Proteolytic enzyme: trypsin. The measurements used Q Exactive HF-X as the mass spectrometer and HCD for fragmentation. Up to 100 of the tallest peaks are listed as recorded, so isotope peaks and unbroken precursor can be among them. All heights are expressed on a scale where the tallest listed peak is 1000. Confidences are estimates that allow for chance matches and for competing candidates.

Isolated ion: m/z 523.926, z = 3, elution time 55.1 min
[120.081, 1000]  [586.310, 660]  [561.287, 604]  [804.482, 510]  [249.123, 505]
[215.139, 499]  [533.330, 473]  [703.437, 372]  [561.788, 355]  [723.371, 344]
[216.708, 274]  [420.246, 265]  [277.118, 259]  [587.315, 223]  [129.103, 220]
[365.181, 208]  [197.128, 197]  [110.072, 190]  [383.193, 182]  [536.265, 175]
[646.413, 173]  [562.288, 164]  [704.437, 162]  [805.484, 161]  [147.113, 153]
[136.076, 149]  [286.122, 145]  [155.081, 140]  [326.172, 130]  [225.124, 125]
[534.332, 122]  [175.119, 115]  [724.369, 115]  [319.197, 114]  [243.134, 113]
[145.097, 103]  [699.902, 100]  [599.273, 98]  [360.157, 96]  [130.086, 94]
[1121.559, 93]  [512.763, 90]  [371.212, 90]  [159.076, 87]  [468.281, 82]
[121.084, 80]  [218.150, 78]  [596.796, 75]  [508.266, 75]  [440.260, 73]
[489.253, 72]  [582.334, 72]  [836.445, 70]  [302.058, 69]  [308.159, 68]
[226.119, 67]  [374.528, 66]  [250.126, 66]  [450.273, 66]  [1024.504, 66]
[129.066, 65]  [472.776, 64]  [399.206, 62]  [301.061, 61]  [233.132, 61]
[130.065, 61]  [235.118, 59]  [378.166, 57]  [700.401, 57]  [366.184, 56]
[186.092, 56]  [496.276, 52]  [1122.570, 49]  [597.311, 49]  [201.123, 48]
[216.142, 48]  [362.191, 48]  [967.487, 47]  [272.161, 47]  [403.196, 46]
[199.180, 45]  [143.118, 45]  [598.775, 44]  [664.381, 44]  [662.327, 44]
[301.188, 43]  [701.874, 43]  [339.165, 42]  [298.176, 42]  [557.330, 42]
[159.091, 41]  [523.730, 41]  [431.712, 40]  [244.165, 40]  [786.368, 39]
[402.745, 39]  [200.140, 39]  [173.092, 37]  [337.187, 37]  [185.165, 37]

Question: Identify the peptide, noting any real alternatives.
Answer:
- FETAPGMIHPGAWR - near certain

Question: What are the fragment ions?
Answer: F immonium = 120.081; y5 = 586.310; y10^2 = 561.287; a2 = 249.123; y10^2 13C = 561.788; y6 = 723.371; b2 = 277.118; y5 13C = 587.315; H immonium = 110.072; internal PGMIH = 536.265; y10^2 13C2 = 562.288; internal PGM = 286.122; y1 = 175.119; y6 13C = 724.369; b3-H2O = 360.157; y10 = 1121.559; y9^2 = 512.763; F immonium 13C = 121.084; y11^2 = 596.796; y4 = 489.253; y7 = 836.445; internal APG = 226.119; a2 13C = 250.126; y9 = 1024.504; internal PGMI = 399.206; b3 = 378.166; y10 13C = 1122.570; y6^2 = 362.191; y8 = 967.487; W immonium = 159.091

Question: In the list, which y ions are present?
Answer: y1, y4, y5, y6, y7, y8, y9, y10 and y11.

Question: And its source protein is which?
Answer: Isoform 5 of Ubiquitin-associated protein 2-like (Ubap2l, Q80X50-5), residues 250 to 263.

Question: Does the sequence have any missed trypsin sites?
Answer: No.